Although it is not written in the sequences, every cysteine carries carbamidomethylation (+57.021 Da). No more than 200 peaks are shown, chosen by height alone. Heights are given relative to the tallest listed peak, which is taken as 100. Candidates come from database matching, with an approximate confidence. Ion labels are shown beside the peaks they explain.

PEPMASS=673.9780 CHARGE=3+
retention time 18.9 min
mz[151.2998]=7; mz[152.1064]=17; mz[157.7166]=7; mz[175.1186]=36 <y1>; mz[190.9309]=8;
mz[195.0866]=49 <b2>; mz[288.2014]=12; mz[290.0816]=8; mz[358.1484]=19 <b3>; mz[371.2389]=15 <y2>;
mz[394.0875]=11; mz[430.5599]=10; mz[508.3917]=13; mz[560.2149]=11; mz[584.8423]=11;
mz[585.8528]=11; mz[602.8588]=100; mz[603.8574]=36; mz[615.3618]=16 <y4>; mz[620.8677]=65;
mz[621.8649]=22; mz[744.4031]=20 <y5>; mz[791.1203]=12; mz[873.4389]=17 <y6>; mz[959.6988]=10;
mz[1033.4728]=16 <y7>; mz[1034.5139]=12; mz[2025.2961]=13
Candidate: GHYLN(+0.98)ATAGTCEEMIK(+68.03)R
Confidence: 0.90
Modified residues: deamidation on N5 and crotonylation on K16
Calculated monoisotopic mass: 2018.9190 Da
Precursor error: -3.4 ppm
Cleavages seen: 8 of 16
Neutral mass: 2018.912 Da
Order not shown by the fragments: G1-H2, L4-T10, M14-I15

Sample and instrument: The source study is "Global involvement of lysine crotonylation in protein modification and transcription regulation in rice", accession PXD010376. The analysed material came from Oryza sativa. The digesting enzyme was trypsin. Spectra were recorded on Q Exactive using HCD fragmentation.